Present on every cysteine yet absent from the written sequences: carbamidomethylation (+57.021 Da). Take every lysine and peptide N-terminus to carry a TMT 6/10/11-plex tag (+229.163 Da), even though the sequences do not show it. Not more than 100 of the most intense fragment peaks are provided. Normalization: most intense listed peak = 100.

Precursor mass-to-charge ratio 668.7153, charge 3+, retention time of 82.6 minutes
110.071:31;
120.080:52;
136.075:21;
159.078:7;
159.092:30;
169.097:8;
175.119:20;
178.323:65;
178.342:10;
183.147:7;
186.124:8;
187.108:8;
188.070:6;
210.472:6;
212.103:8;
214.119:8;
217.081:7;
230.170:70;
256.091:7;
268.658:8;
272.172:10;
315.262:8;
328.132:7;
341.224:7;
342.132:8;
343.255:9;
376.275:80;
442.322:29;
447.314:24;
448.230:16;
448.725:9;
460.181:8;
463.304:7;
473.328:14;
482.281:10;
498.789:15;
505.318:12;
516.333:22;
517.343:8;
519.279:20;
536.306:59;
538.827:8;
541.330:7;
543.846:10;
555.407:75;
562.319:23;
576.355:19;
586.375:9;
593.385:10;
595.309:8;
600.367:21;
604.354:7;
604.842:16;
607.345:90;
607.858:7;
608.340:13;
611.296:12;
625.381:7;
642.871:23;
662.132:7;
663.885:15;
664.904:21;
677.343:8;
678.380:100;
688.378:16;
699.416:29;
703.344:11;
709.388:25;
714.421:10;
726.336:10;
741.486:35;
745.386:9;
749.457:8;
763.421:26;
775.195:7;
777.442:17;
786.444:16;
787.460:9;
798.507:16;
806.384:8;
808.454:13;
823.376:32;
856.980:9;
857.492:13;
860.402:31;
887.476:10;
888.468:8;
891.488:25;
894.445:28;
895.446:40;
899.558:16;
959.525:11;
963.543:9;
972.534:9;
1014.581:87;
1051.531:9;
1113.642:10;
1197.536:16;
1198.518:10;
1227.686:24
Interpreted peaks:
m/z 376.275: y1 +K
m/z 536.306: y2 +C
m/z 268.658: y2^2
m/z 607.345: y3 +A
m/z 678.380: y4 +A
m/z 777.442: y5 +V
m/z 891.488: y6 +N
m/z 343.255: b1 +L
m/z 442.322: b2 +V
m/z 555.407: b3 +I
m/z 741.486: b4 +W
m/z 798.507: b5 +G
m/z 899.558: b6 +T
m/z 1014.581: b7 +D
m/z 1113.642: b8 +V
m/z 1227.686: b9 +N
m/z 519.279: y2-NH3
m/z 595.309: y9-NH3^2
m/z 315.262: a1
m/z 460.181: internal-WGTD
m/z 159.092: imm(W)
m/z 230.170: intact tag
First choice: LVIWGTDVNVAACK - 0.99
Intensity explained: 42% | Bonds covered: 13 of 13 | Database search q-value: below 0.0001 | Protein: DNA replication licensing factor MCM4 (MCM4, P33991) | Protein positions: 150-163 | Species: Homo sapiens | Residues whose order the peaks leave open: none
Likely co-fragmented peptide: FNADEFEDMVAEK (3+), giving y2 505.318, b3 562.319, y3 576.355, b4 677.343, b5 806.384

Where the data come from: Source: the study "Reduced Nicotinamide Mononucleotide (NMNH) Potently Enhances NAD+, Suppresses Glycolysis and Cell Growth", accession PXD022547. The sample analysed here came from Homo sapiens. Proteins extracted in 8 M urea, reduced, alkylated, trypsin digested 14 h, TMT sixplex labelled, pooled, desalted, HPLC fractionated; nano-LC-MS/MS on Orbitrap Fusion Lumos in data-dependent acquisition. Recorded for this sample: material: cultured cells. Digestion enzyme: trypsin. Recorded with HCD fragmentation (instrument: Orbitrap Fusion Lumos).